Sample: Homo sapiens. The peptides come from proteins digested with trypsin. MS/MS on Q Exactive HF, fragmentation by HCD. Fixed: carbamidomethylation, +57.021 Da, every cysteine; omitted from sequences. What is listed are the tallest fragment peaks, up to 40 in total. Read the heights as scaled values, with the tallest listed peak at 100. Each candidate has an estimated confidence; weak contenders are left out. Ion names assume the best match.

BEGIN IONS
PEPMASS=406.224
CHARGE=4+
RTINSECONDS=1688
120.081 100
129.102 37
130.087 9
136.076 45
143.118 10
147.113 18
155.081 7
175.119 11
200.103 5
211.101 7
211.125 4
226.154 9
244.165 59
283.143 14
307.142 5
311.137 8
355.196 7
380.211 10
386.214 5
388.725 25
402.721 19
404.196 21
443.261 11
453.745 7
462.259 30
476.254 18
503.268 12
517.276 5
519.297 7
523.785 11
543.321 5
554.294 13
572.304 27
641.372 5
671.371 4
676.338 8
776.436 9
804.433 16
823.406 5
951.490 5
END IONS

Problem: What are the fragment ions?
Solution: 147.113 = y1 +K; 244.165 = y2 +P; 443.261 = y4 +AQ; 572.304 = y5 +E; 671.371 = y6 +V; 641.372 = b6; 804.433 = b7 +Y; 402.721 = b7++; 476.254 = b8++ +F; 129.102 = y1-H2O; 130.087 = y1-NH3; 226.154 = y2-H2O; 355.196 = y3-NH3; 554.294 = y5-H2O; 517.276 = b9-NH3++; 776.436 = a7; 200.103 = int AQ; 283.143 = int YF-CO; 311.137 = int YF; 120.081 = Imm-F; 136.076 = Imm-Y

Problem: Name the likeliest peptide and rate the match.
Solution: {"KGLRQ[+0.9840]GYFVEAQPK": "good"}

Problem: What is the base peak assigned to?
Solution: The peak at m/z 120.081 comes from Imm-F, that is, the immonium ion of phenylalanine.

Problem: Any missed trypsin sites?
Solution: Yes: after K1 and R4 (2 in all).